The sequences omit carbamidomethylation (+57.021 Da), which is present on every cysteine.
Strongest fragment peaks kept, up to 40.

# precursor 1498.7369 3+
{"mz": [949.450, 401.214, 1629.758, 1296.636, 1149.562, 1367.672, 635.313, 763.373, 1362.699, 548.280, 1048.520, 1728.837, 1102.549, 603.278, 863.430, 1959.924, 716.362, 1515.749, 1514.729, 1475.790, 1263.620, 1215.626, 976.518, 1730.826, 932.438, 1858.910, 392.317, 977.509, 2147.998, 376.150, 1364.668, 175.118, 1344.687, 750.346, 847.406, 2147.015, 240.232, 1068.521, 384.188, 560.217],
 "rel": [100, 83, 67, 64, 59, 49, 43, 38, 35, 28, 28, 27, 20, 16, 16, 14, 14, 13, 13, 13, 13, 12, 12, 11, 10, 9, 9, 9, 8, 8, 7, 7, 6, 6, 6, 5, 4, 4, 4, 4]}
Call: FLPYDNIITDAVLSLDEDTVLSTTEVDFAFTVWQSFPER (confidence 99%)
Modifications: none | Explained intensity: 84% | Neutral mass: 4493.189 Da | Residues the ladder does not order: F1-N6, T9-A11, S14-L21, S22-E25, P37-E38
Fragment ions:
175.12: y1
401.21: y3
548.28: y4
635.31: y5
763.37: y6
949.45: y7
1048.52: y8
1149.56: y9
1296.64: y10
1367.67: y11
1514.73: y12
1629.76: y13
1728.84: y14
2147.02: y18
750.35: b6
863.43: b7
976.52: b8
1263.62: b11
1362.70: b12
1475.79: b13
384.19: y3-NH3
1344.69: b12-H2O
376.15: PYD internal
603.28: PYDNI internal
716.36: PYDNII internal

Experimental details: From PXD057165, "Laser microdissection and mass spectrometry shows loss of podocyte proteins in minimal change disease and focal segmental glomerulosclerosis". The sample was sourced from Homo sapiens. The sample: material: kidney glomeruli (laser-microdissected, FFPE biopsy); clinical group: membranous nephropathy. The proteins were cleaved with trypsin. The mass spectrometer used for acquisition was Q Exactive.